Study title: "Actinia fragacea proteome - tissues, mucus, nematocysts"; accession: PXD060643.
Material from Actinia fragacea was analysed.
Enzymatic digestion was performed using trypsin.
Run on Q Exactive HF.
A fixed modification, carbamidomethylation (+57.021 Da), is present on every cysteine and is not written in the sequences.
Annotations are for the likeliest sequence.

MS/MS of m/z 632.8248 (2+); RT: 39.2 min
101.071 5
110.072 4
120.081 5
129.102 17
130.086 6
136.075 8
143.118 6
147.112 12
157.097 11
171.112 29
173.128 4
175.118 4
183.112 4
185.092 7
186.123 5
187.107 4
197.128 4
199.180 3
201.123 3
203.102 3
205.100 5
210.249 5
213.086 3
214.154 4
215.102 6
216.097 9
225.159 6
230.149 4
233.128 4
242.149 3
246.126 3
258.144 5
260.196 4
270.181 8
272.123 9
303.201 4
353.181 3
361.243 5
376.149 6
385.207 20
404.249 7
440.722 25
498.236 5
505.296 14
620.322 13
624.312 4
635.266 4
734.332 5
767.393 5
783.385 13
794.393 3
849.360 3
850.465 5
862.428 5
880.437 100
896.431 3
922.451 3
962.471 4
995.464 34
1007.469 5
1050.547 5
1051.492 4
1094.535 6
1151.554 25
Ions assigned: 129.102 y1-H2O; 130.086 y1-NH3; 136.075 immonium Y; 143.118 a2; 147.112 y1; 157.097 int GV; 171.112 b2; 185.092 int DP-CO; 187.107 int VD-CO; 203.102 int TT; 213.086 int DP; 215.102 int VD; 258.144 int TGV; 270.181 b3; 272.123 int GVD; 303.201 y3; 376.149 int DPY; 385.207 b4; 404.249 y4; 440.722 y8^2; 498.236 y9^2; 505.296 y5; 620.322 y6; 624.312 p-NH3^2; 635.266 int PYDTTG; 783.385 y7; 862.428 y8-H2O; 880.437 y8; 995.464 y9; 1094.535 y10; 1151.554 y11
Interpretation: LGVDPYDTTGVK, 99%
Mods: none; Chemical formula: C56H89N13O20; Monoisotopic mass: 1263.6347 Da; Precursor error: +0.3 ppm; Intensity explained: 75%; Bond coverage: 10 of 11; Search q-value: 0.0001; Residues whose order the peaks leave open: G10-V11